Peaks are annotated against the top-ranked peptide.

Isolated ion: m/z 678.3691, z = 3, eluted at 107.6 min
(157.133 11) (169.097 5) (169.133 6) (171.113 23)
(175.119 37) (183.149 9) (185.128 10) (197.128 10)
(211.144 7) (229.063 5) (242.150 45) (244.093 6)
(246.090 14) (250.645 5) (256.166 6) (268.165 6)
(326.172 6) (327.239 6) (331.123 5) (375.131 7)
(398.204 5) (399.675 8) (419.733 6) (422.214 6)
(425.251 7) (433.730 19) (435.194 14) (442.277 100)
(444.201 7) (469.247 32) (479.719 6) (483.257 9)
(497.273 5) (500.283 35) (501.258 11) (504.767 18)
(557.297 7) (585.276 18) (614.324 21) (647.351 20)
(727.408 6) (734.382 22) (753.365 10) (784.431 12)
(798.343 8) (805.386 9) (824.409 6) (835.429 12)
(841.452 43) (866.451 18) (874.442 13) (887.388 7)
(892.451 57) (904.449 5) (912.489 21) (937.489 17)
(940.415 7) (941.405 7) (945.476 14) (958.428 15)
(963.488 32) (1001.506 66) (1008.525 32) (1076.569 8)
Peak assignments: 175.119 y(1) +R | 442.277 y(4) +PAV | 614.324 y(6) +GD | 727.408 y(7) +I | 784.431 y(8) +G | 841.452 y(9) +G | 912.489 y(10) +A | 422.214 b(5) | 585.276 b(6) +Y | 753.365 b(8) +PA | 866.451 b(9) +L | 433.730 b(9)^2+ | 937.489 b(10) +A | 469.247 b(10)^2+ | 1008.525 b(11) +A | 504.767 b(11)^2+ | 425.251 y(4)-17 | 157.133 internal AL-28 | 169.097 internal PA | 171.113 internal GI | 185.128 internal AL | 242.150 internal LAG | 256.166 internal ALA | 268.165 internal PAV
Top hit: AAAAHYPALAALAGGIGDPAVR (confidence 99%)
PTMs: none
Molecular formula: C91H145N27O26
Calculated mass: 2032.0854 Da
Matched intensity: 51%
Backbone bonds with an ion: 13 of 21
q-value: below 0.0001
Protein match: Carbon monoxide dehydrogenase, medium subunit, putative (SPO1520, Q5LT94)
Protein positions: 81-102
Protein's organism: Ruegeria pomeroyi
Measured neutral mass: 2032.085 Da
Order not fixed by the main ion series: A1-H5, P7-A8, G17-D18, P19-V21

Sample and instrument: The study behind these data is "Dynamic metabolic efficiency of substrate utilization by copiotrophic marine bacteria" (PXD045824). Species in the dataset: Alteromonas macleodii and Ruegeria pomeroyi DSS-3. Recorded for this sample: strain: DSS-3; material: cells; medium: acetate. The proteins underwent trypsin digestion. Acquisition was done on Orbitrap Fusion.